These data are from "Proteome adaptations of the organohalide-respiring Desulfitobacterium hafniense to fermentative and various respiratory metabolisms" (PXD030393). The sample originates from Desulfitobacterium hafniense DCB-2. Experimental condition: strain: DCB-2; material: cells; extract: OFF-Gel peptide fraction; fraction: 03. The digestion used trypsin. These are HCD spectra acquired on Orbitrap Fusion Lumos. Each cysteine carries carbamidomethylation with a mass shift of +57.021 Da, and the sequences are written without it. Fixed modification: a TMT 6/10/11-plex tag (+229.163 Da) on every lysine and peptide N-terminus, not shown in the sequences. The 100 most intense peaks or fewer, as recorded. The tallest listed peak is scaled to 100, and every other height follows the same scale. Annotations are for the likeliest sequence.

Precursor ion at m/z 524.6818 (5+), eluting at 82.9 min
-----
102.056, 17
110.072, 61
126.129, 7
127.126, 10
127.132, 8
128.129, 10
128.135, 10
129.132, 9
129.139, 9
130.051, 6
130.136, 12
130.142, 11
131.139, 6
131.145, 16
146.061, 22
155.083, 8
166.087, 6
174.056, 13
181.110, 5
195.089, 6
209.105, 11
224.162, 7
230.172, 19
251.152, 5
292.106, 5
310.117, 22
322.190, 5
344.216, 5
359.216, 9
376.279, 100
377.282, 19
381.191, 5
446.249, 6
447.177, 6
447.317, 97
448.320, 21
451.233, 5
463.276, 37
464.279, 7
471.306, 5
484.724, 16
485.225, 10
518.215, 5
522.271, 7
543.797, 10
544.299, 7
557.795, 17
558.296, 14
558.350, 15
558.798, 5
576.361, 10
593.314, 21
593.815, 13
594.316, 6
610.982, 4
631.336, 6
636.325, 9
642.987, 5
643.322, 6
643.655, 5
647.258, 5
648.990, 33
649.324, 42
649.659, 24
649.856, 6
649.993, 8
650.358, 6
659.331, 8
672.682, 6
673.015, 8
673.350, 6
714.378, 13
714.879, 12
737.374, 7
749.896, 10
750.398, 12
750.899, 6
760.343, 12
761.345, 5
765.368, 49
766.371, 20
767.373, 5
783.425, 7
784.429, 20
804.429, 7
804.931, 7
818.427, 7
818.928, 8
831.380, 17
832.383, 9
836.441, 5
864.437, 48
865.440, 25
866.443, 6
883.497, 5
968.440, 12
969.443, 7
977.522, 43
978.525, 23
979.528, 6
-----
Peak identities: 376.279 (y1 +K); 447.317 (y2 +A); 224.162 (y2(2+)); 576.361 (y3 +E); 359.216 (b1 +E); 446.249 (b2 +S); 636.325 (b3 +W[Trp->Kynurenin]); 765.368 (b4 +E); 864.437 (b5 +V); 977.522 (b6 +I); 557.795 (b7(2+) +H); 593.314 (b8(2+) +A); 649.856 (b9(2+) +I); 714.378 (b10(2+) +E); 749.896 (b11(2+) +A); 818.427 (b12(2+) +H); 648.990 (b15(3+) +HGD); 558.350 (y3-H2O); 737.374 (a4); 836.441 (a5); 181.110 (HA-CO internal); 195.089 (HG internal); 209.105 (HA internal); 251.152 (IH internal); 310.117 (HGD internal); 322.190 (IHA internal); 447.177 (HHGD internal); 451.233 (HAIE internal); 102.056 (Imm-E); 110.072 (Imm-H); 230.172 (whole tag); 126.129 (tag reporter); 127.126 (tag reporter); 127.132 (tag reporter); 128.129 (tag reporter); 128.135 (tag reporter); 129.132 (tag reporter); 129.139 (tag reporter); 130.136 (tag reporter); 130.142 (tag reporter); 131.139 (tag reporter); 131.145 (tag reporter); 377.282 (y1 iso1); 448.320 (y2 iso1); 558.296 (b7(2+) iso1); 558.798 (b7(2+) iso2); 593.815 (b8(2+) iso1); 594.316 (b8(2+) iso2); 649.324 (b15(3+) iso1); 649.659 (b15(3+) iso2); 649.993 (b15(3+) iso3); 650.358 (b9(2+) iso1); 714.879 (b10(2+) iso1); 750.398 (b11(2+) iso1); 750.899 (b11(2+) iso2); 766.371 (b4 iso1); 767.373 (b4 iso2); 818.928 (b12(2+) iso1); 865.440 (b5 iso1); 866.443 (b5 iso2); 978.525 (b6 iso1); 979.528 (b6 iso2)
Peptide call: ESW[Trp->Kynurenin]EVIHAIEAHHGDVEAK (0.90)
Molecular formula: C110[13C]8H181N29[15N]2O36
Monoisotopic mass: 2618.3495 Da
Error: +8.8 ppm
Bond coverage: 16 of 18
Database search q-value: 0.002
Protein match: Ribonuclease Y (rny, Q24W62)
Species: Desulfitobacterium hafniense
Residues the ladder does not order: H13-D15